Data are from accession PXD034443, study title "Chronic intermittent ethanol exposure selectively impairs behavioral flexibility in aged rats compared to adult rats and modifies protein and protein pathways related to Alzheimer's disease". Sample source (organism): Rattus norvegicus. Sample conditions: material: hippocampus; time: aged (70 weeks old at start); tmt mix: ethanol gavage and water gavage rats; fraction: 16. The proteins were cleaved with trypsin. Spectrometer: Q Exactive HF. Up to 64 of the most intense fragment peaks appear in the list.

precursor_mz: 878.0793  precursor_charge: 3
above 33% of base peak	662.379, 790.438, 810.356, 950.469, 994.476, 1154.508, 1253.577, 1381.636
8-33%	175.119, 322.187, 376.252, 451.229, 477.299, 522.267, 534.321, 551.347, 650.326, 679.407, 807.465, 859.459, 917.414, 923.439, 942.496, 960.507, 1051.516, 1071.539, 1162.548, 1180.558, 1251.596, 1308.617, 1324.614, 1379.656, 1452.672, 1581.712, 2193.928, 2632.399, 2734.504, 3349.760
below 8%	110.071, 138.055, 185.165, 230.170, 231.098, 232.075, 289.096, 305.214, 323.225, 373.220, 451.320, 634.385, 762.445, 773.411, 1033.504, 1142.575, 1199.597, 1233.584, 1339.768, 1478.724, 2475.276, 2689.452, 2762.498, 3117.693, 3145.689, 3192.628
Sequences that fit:
#1 [+304.2071]-ATGQQC[+57.0215]TEAGAVC[+57.0215]AIC[+57.0215]QAEFR 0.99
Mods: a TMTpro tag on the N-terminus, carbamidomethylation on C6, carbamidomethylation on C13 and carbamidomethylation on C16 | Formula: C101[13C]7H175N31[15N]2O37S3 | Theoretical neutral mass: 2631.2164 Da | Explained intensity: 76% | Cleavages seen: 20 of 20 | Precursor neutral mass: 2631.216 Da
Assigned peaks:
175.119  y1
231.098  int TE
232.075  int C[+57.0215]A
289.096  int QC[+57.0215]
305.214  cleaved tag
322.187  y2
376.252  b1
451.229  y3
477.299  b2
522.267  y4
534.321  b3
634.385  a4
650.326  y5
662.379  b4
762.445  a5
773.411  b5-NH3
790.438  b5
810.356  y6
923.439  y7
950.469  b6
994.476  y8
1033.504  b7-H2O
1051.516  b7
1154.508  y9
1162.548  b8-H2O
1180.558  b8
1233.584  b9-H2O
1251.596  b9
1253.577  y10
1308.617  b10
1324.614  y11
1379.656  b11
1381.636  y12
1452.672  y13
1478.724  b12
1581.712  y14